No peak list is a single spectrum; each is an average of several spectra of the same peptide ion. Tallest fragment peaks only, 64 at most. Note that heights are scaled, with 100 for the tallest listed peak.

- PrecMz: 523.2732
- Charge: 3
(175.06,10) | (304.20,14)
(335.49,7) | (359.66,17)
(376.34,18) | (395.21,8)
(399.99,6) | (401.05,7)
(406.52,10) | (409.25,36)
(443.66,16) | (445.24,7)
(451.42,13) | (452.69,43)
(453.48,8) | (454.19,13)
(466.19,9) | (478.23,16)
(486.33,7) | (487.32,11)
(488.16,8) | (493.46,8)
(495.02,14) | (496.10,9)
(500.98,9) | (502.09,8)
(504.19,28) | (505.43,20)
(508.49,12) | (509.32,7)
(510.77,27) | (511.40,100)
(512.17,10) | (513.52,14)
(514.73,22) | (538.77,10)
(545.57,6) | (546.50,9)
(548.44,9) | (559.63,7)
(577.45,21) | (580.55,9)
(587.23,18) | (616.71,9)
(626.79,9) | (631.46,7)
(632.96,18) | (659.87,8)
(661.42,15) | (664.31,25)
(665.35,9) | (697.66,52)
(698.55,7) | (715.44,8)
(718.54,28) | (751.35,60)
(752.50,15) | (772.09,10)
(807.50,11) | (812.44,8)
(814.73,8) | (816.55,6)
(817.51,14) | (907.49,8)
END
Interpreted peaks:
  175.06 y1
  304.20 y2
  376.34 y6^2+ or b1
  409.25 b6^2+
  445.24 y8-H2O^2+
  452.69 b7^2+
  454.19 y8^2+
  487.32 b8-H2O^2+
  510.77 y9^2+
  548.44 b3
  577.45 y4
  632.96 b10^2+
  661.42 b4
  664.31 y5
  665.35 y5 isotope
  697.66 b11^2+
  718.54 b5
  751.35 y6
  752.50 y6 isotope
  817.51 b6
  907.49 y8
Proposed peptide: [iTRAQ8plex]-ADGLGVSSC[Carbamidomethyl]IER
Chance of being right: 99%
Modifications: an iTRAQ 8-plex tag on the N-terminus and carbamidomethylation on C9 | Formula: C57[13C]7H110N19[15N]O23S | Intensity explained: 45% | Bonds covered: 8 of 11 | Organism: Arabidopsis thaliana

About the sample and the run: Source organism: Arabidopsis thaliana. Fragmentation technique: CID. The fragment scans are low resolution (about ±0.5 m/z).